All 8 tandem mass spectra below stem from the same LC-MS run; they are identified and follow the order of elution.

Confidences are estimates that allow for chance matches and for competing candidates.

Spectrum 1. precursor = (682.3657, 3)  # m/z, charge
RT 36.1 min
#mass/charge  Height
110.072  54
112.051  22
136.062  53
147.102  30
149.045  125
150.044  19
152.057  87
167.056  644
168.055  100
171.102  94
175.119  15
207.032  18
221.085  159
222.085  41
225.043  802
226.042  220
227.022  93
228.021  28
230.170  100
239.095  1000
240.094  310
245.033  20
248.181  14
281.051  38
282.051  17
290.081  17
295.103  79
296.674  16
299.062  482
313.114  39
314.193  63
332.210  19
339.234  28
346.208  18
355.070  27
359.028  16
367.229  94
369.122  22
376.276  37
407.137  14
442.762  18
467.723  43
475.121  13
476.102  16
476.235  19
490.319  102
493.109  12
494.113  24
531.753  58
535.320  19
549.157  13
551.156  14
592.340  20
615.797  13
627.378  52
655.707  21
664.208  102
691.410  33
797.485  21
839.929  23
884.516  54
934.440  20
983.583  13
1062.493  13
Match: (tmt)-HPAGVY(ph)QVSGLHNK(tmt)
Assignment confidence: 90%
Also possible: none
Peak annotations: 490.319 -> y2 | 230.170 -> intact tag | 367.229 -> b1 | 314.193 -> y3^2 | 531.753 -> b7^2 | 884.516 -> y6 | 110.072 -> immonium H | 627.378 -> y3 | 467.723 -> b6^2 | 376.276 -> y1 | 691.410 -> b5 | 339.234 -> a1 | 839.929 -> y13^2 | 797.485 -> y5 | 592.340 -> b4 | 934.440 -> b6 | 535.320 -> b3 | 346.208 -> b5^2 | 442.762 -> y6^2 | 296.674 -> b4^2 | 1062.493 -> b7 | 983.583 -> y7 | 615.797 -> b9-H2O^2

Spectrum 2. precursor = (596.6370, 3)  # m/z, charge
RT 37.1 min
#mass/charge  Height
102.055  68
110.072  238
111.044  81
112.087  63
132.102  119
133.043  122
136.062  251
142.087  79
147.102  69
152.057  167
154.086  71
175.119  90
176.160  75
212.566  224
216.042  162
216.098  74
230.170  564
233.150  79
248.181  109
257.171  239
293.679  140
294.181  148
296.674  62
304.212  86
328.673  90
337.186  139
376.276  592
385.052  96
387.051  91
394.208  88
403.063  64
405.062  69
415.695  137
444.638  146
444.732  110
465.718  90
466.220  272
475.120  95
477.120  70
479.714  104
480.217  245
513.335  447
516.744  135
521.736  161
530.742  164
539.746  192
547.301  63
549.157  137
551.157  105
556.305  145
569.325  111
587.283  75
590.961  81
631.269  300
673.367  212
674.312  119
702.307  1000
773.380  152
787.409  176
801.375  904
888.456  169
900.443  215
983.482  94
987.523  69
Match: (tmt)-SY(ph)AAVVTNC(cam)HK(tmt)
Assignment confidence: 99%
Also possible: none
Peak annotations: 702.307 -> b4 | 801.375 -> b5 | 376.276 -> y1 | 230.170 -> intact tag | 513.335 -> y2 | 631.269 -> b3 | 257.171 -> y2^2 | 110.072 -> immonium H | 900.443 -> b6 | 673.367 -> y3 | 787.409 -> y4 | 888.456 -> y5 | 216.042 -> immonium Y(ph) | 773.380 -> a5 | 337.186 -> y3^2 | 133.043 -> immonium C(cam) | 674.312 -> a4 | 444.732 -> y5^2 | 983.482 -> b7-H2O | 328.673 -> y3-NH3^2 | 394.208 -> y4^2 | 590.961 -> p-NH3^3 | 216.098 -> int. TN | 987.523 -> y6

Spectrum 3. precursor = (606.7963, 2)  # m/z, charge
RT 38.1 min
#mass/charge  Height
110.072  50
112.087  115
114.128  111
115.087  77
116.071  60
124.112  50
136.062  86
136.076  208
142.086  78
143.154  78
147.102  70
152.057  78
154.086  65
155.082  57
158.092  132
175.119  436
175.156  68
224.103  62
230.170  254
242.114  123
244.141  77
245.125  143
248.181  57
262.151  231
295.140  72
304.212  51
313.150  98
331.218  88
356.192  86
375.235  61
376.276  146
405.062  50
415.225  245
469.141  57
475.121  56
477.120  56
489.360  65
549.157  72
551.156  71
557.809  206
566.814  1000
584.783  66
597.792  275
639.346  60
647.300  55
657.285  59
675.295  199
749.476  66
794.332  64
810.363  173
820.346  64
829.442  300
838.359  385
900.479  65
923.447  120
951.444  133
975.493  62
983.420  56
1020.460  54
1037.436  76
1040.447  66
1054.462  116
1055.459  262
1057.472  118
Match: (tmt)-TY(ph)TYISR
Assignment confidence: 99%
Also possible: none
Peak annotations: 175.119 -> y1 | 838.359 -> b4 | 597.792 -> p-H2O^2 | 230.170 -> intact tag | 262.151 -> y2 | 136.076 -> immonium Y | 557.809 -> p-H3PO4^2 | 675.295 -> b3 | 810.363 -> a4 | 245.125 -> y2-NH3 | 951.444 -> b5 | 158.092 -> y1-NH3 | 923.447 -> a5 | 112.087 -> immonium R-NH3 | 331.218 -> b1 | 244.141 -> y2-H2O | 820.346 -> b4-H2O | 375.235 -> y3 | 639.346 -> y5 | 657.285 -> b3-H2O | 647.300 -> a3 | 1020.460 -> b6-H2O

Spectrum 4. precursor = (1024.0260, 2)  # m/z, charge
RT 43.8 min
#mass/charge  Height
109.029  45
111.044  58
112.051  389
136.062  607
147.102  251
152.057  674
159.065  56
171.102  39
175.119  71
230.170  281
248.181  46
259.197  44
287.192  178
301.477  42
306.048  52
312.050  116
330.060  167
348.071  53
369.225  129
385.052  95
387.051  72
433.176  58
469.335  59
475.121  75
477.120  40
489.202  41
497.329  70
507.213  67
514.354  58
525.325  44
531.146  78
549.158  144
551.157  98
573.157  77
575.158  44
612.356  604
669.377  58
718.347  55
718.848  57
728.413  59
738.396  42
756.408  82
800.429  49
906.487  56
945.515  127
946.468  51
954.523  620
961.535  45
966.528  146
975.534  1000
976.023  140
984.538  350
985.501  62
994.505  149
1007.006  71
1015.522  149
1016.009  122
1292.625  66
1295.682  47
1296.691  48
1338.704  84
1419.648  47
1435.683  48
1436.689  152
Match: (tmt)-GPLDGSPY(ph)AQVQRPPR
Assignment confidence: 90%
Also possible: (tmt)-GPLDGS(ph)PYAQVQRPPR (confidence 5%)
Peak annotations, assuming the first: 612.356 -> b4 | 230.170 -> intact tag | 287.192 -> b1 | 369.225 -> y3 | 756.408 -> b6 | 175.119 -> y1 | 497.329 -> b3 | 469.335 -> a3 | 728.413 -> a6 | 669.377 -> b5 | 718.848 -> y12^2 iso1 | 718.347 -> y12^2 | 1435.683 -> y12 | 525.325 -> y4 | 259.197 -> a1 | 738.396 -> b6-H2O

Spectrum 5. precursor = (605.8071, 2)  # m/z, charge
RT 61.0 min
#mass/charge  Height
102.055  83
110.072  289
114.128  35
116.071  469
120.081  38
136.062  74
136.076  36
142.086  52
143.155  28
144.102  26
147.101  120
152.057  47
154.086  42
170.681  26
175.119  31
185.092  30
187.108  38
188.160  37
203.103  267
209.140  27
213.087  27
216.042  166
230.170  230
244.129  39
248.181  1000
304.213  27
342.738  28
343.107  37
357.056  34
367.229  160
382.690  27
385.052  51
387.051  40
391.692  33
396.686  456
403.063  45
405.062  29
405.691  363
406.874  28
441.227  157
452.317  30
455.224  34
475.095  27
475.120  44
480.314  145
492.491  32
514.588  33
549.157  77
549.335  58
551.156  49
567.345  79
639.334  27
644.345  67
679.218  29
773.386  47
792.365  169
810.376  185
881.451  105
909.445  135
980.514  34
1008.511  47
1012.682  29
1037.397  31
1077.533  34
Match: (tmt)-HLSY(ph)VVSP
Assignment confidence: 99%
Also possible: none
Peak annotations: 116.071 -> y1 | 396.686 -> b4-H2O^2 | 405.691 -> b4^2 | 110.072 -> immonium H | 203.103 -> y2 | 230.170 -> intact tag | 810.376 -> b4 | 792.365 -> b4-H2O | 216.042 -> immonium Y(ph) | 367.229 -> b1 | 480.314 -> b2 | 909.445 -> b5 | 881.451 -> a5 | 567.345 -> b3 | 549.335 -> b3-H2O | 1008.511 -> b6 | 187.108 -> int. VS | 343.107 -> int. Y(ph)V | 136.076 -> immonium Y | 455.224 -> b5^2 | 980.514 -> a6 | 1077.533 -> b7-H2O | 185.092 -> y2-H2O | 452.317 -> a2

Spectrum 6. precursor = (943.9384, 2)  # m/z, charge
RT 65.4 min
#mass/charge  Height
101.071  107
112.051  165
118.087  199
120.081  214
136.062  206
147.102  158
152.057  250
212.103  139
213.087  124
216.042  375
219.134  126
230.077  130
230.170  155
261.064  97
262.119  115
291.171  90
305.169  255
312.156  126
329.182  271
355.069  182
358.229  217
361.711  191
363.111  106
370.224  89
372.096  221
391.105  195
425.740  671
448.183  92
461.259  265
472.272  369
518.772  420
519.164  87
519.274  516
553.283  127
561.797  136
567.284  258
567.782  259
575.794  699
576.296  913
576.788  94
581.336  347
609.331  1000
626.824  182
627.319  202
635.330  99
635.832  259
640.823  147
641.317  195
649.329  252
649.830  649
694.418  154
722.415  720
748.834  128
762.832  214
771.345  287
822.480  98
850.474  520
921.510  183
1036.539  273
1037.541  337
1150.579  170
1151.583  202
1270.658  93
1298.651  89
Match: (tmt)-QNHLQADNFY(ph)QTV
Assignment confidence: 99%
Also possible: none
Peak annotations: 609.331 -> b3 | 576.296 -> b8^2 iso1 | 722.415 -> b4 | 575.794 -> b8^2 | 850.474 -> b5 | 519.274 -> b7^2 iso1 | 518.772 -> b7^2 | 216.042 -> immonium Y(ph) | 472.272 -> b2 | 581.336 -> a3 | 1037.541 -> b7 iso1 | 1036.539 -> b7 | 329.182 -> y3-H2O | 461.259 -> b6^2 | 567.782 -> b8-NH3^2 iso1 | 567.284 -> b8-NH3^2 | 649.329 -> b9^2 | 372.096 -> int. Y(ph)Q | 358.229 -> b1 | 120.081 -> immonium F | 1151.583 -> b8 iso1 | 118.087 -> y1 | 391.105 -> int. FY(ph) | 921.510 -> b6 | 1150.579 -> b8 | 230.170 -> intact tag | 694.418 -> a4 | 230.077 -> int. DN | 219.134 -> y2 | 262.119 -> int. NF | 101.071 -> immonium Q | 363.111 -> int. FY(ph)-CO | 822.480 -> a5 | 448.183 -> int. ADNF | 519.164 -> int. FY(ph)Q

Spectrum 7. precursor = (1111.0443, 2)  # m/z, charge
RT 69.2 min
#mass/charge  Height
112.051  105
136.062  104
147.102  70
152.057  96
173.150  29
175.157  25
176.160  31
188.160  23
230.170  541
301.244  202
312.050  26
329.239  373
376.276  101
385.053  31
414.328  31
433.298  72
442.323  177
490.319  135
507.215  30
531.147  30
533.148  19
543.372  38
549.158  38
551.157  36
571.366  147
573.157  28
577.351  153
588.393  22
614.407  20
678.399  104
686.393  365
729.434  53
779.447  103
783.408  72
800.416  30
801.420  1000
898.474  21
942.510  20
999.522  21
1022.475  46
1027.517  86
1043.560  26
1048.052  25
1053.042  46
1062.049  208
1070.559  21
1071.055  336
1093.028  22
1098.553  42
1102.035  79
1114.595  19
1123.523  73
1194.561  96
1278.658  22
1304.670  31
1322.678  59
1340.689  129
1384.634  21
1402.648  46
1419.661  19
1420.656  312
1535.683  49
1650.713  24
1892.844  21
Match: (tmt)-VLEDDPEATY(ph)TTSGGK(tmt)
Assignment confidence: 98%
Also possible: none
Peak annotations: 801.420 -> b5 | 230.170 -> intact tag | 329.239 -> b1 | 686.393 -> b4 | 1420.656 -> y11 | 1062.049 -> p-H3PO4^2 | 301.244 -> a1 | 442.323 -> b2 | 577.351 -> y4 | 571.366 -> b3 | 490.319 -> y3 | 678.399 -> y5 | 779.447 -> y6 | 376.276 -> y1 | 1194.561 -> y9 | 1027.517 -> b7 | 1102.035 -> p-H2O^2 | 1123.523 -> y8 | 433.298 -> y2 | 783.408 -> b5-H2O | 1535.683 -> y12 | 1022.475 -> y7 | 1402.648 -> y11-H2O | 1098.553 -> b8 | 543.372 -> a3 | 414.328 -> a2 | 1650.713 -> y13 | 1892.844 -> y15 | 898.474 -> b6 | 999.522 -> a7 | 1070.559 -> a8

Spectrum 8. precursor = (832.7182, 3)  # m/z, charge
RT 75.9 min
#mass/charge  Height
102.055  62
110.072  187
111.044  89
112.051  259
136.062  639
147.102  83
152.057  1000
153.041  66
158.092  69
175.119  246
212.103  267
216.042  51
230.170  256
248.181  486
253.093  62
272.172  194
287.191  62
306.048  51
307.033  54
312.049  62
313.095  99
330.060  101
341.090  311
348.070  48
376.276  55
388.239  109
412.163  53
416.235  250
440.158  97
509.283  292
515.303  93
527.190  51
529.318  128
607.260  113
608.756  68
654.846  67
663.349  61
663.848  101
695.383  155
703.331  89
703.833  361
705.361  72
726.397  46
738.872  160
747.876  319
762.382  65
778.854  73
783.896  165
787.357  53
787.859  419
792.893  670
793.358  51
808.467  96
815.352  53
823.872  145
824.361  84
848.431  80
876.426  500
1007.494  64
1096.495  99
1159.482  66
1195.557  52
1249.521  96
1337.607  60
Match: (tmt)-TSASEGNPY(ph)VSSTLSVPAS(ph)PR
Assignment confidence: 85%
Also possible: none
Peak annotations: 876.426 -> b7 | 509.283 -> y5-H3PO4 | 230.170 -> intact tag | 175.119 -> y1 | 272.172 -> y2 | 695.383 -> y7-H3PO4 | 607.260 -> y5 | 808.467 -> y8-H3PO4 | 848.431 -> a7 | 705.361 -> b5 | 158.092 -> y1-NH3 | 762.382 -> b6 | 1007.494 -> y9 | 102.055 -> immonium E | 793.358 -> y7 | 216.042 -> immonium Y(ph)

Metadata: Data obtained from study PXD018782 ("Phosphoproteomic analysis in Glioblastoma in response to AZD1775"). The sample was sourced from Homo sapiens. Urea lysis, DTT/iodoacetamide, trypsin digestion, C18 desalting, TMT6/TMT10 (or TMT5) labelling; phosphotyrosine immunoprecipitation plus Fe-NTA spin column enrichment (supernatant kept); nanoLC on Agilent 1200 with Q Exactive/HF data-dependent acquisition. The sample: strain: patient-derived xenograft line GBM22; material: glioblastoma xenograft tumour tissue; health: glioblastoma; method: TMT6plex labelling. The proteins were cleaved with trypsin. The fragmentation method was HCD.